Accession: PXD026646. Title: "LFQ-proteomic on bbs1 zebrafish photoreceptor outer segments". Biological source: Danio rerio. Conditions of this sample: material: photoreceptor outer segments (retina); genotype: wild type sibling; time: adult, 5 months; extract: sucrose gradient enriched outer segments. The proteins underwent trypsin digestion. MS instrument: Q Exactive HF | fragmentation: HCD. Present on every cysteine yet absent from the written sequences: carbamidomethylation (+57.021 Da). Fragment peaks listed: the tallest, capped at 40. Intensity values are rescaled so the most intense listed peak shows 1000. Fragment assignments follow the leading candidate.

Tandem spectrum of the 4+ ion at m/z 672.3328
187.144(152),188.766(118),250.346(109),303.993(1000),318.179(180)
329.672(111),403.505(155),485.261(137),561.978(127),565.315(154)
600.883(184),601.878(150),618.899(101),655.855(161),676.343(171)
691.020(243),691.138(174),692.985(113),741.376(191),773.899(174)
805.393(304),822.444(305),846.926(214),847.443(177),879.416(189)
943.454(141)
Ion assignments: b3 = 318.179 | y6 = 676.343 | y13++ = 805.393
Leading candidate: LGFLNEQQFEEWVRPHDM(+15.99)LGPK
P(correct): 60%
Neutral mass: 2685.302 Da